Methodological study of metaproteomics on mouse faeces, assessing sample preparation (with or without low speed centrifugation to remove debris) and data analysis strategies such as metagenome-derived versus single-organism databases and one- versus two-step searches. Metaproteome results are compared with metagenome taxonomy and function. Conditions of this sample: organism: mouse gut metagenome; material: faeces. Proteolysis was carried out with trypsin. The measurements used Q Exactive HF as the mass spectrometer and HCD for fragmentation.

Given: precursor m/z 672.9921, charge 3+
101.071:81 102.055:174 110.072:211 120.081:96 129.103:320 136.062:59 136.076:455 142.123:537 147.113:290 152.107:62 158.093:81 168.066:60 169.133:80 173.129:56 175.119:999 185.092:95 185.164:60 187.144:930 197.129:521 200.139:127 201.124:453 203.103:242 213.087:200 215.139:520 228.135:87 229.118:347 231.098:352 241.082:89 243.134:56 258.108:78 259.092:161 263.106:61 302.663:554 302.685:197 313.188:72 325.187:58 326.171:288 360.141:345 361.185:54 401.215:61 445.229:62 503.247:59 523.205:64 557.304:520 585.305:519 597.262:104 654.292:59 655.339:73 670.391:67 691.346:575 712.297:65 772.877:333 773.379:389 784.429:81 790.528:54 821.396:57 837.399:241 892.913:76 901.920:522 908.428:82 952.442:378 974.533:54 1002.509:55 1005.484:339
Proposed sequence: ITEEYPDNRDNLPVADR, near certain, 99%
Modifications: none; Formula: C85H133N25O32; Monoisotopic mass: 2015.9548 Da; Error: -0.2 ppm; Intensity explained: 67%; Backbone bonds with an ion: 11 of 16
Fragment ions:
175.119,y1
187.144,a2
691.346,y12^2+
901.920,y15^2+
197.129,b2-H2O
215.139,b2
557.304,y5
585.305,y10^2+
136.076,Imm-Y
773.379,y13^2+ M+1
952.442,y16^2+
231.098,int TE
360.141,int TEE
772.877,y13^2+
326.171,b3-H2O
203.103,int TE-CO
837.399,y14^2+
213.087,int PD
102.055,Imm-E
259.092,int EE
200.139,int NL-CO
185.092,int PD-CO
241.082,int EE-H2O
228.135,int NL
784.429,y7
158.093,y1-NH3
892.913,y15-H2O^2+
670.391,y6
712.297,int PDNRDN
523.205,int TEEY
325.187,int NLP
361.185,y3